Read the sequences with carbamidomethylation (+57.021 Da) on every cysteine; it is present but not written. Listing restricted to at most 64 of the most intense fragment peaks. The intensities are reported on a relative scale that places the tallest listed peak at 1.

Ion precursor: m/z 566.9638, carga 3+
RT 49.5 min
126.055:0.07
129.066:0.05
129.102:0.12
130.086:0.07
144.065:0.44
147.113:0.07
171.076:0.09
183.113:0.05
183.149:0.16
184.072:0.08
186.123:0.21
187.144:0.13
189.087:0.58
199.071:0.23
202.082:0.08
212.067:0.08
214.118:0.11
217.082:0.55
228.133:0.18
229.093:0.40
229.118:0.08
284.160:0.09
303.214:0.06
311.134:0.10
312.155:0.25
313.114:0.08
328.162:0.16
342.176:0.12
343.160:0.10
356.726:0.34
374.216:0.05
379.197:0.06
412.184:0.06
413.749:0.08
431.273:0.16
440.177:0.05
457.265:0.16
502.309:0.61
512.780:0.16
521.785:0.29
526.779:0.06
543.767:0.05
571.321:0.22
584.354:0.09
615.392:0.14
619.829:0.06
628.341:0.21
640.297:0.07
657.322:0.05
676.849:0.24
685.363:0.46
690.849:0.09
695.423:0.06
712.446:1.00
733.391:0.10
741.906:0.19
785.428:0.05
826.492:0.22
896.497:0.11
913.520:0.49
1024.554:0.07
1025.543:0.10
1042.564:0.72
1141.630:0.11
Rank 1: DTLNNVESNPIAQRK (confident)
Mods: none
Source protein: Remodeling and spacing factor 1-like (LOC113497447, A0A7E5VXF6)
Neutral mass: 1697.870 Da
Residues whose order the peaks leave open: D1-T2
Peaks accounted for:
147.11,y1
303.21,y2
431.27,y3
502.31,y4
615.39,y5
712.45,y6
356.73,y6^2
826.49,y7
413.75,y7^2
913.52,y8
457.27,y8^2
1042.56,y9
521.79,y9^2
1141.63,y10
571.32,y10^2
628.34,y11^2
685.36,y12^2
741.91,y13^2
217.08,b2
657.32,b6
129.10,y1-18
130.09,y1-17
695.42,y6-17
896.50,y8-17
1024.55,y9-18
1025.54,y9-17
512.78,y9-18^2
619.83,y11-17^2
676.85,y12-17^2
733.39,y13-17^2
199.07,b2-18
312.16,b3-18
640.30,b6-17
189.09,a2
184.07,int(SN-18)
186.12,int(NV-28)
202.08,int(SN)
214.12,int(NV)
228.13,int(LN)
229.09,int(NN)
229.12,int(VE)
328.16,int(NNV)
342.18,int(LNN)
343.16,int(NVE)

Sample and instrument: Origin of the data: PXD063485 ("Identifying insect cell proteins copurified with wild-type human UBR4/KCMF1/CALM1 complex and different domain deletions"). The sample under study is from Trichoplusia ni. Conditions of this sample: strain: High Five cells; material: purified recombinant human UBR4/KCMF1/CALM1 complex with copurified insect proteins; extract: HisTrap affinity and size-exclusion purification. The proteins were cleaved with trypsin. Instrument = Orbitrap Exploris 480; fragmentation = HCD.